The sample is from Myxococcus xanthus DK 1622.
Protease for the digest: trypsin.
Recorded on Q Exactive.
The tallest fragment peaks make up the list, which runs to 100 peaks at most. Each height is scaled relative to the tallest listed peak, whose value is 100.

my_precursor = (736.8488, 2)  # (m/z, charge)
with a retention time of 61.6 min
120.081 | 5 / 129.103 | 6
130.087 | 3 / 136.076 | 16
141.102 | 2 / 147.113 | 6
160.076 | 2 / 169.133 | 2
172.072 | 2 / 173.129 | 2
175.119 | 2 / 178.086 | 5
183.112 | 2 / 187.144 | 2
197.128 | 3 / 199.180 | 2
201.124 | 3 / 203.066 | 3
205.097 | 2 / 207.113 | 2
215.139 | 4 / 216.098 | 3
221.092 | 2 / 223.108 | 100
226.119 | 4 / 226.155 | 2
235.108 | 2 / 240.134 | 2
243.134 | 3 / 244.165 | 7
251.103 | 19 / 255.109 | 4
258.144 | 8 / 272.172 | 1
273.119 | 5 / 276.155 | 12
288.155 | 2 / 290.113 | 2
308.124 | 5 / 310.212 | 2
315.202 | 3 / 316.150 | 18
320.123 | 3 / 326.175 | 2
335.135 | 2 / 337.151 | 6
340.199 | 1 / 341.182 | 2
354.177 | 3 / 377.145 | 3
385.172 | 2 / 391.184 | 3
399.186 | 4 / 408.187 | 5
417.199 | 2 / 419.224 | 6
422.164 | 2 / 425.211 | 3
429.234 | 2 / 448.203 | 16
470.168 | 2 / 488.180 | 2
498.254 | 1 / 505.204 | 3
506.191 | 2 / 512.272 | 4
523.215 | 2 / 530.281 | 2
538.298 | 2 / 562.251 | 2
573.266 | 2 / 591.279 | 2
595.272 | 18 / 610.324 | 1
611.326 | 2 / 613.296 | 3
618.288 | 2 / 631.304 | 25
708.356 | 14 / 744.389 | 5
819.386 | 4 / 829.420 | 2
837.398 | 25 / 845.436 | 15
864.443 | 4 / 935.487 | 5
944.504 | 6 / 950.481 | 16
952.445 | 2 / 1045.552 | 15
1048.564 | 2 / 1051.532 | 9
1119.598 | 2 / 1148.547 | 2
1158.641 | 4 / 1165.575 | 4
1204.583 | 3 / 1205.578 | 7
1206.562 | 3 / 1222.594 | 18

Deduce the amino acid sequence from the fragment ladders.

The precursor at m/z 736.8488 with charge 2+ has a neutral mass of 1471.683 Da.

Start at 19.018 (water plus a proton) and follow the y series from the C-terminus:
y1 147.113: +128.095 = K
y2 276.155: +129.042 = E
y3 391.184: +115.029 = D
y4 448.203: +57.019 = G
y5 595.272: +147.069 = F
y6 708.356: +113.084 = L/I
y7 837.398: +129.042 = E
y8 950.481: +113.083 = L/I
y9 1051.532: +101.051 = T
y10 1165.575: +114.043 = N
y11 1222.594: +57.019 = G
Final y -> MH+: 250.10 = a gap consistent with S + Y

The b series goes from the N-terminus, and its starting value is a proton (1.007):
b2 251.103: +250.096 = a gap consistent with S + Y
b3 308.124: +57.021 = G
b4 422.164: +114.040 = N
b5 523.215: +101.051 = T

Result: <gap 250.096>GNTLELFGDEK, incomplete where a mass is shown. L stands for leucine or isoleucine, which have the same mass.

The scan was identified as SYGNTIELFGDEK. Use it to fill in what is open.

250.096: SY, 250.095 by calculation
The whole peptide comes to 1471.683 Da, against 1471.683 measured.

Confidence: 99%
Fragment ions:
ion	m/z
imm F	120.081
y1-H2O	129.103
y1-NH3	130.087
imm Y	136.076
y1	147.113
int GN	172.072
int TI-CO	187.144
int TI-H2O	197.128
int FG	205.097
int TI	215.139
int NT	216.098
int YG	221.092
a2	223.108
int IE	243.134
b2	251.103
int GNT-H2O	255.109
y2-H2O	258.144
int GNT	273.119
y2	276.155
b3-H2O	290.113
b3	308.124
int FGD	320.123
int YGN	335.135
y3	391.184
b4	422.164
y4	448.203
b5-H2O	505.204
b5-NH3	506.191
b5	523.215
y5	595.272
b6-H2O	618.288
y6	708.356
y7-H2O	819.386
y7	837.398
y8	950.481
y9	1051.532
y10-NH3	1148.547
y10	1165.575
y11-H2O	1204.583
y11-NH3	1205.578
y11	1222.594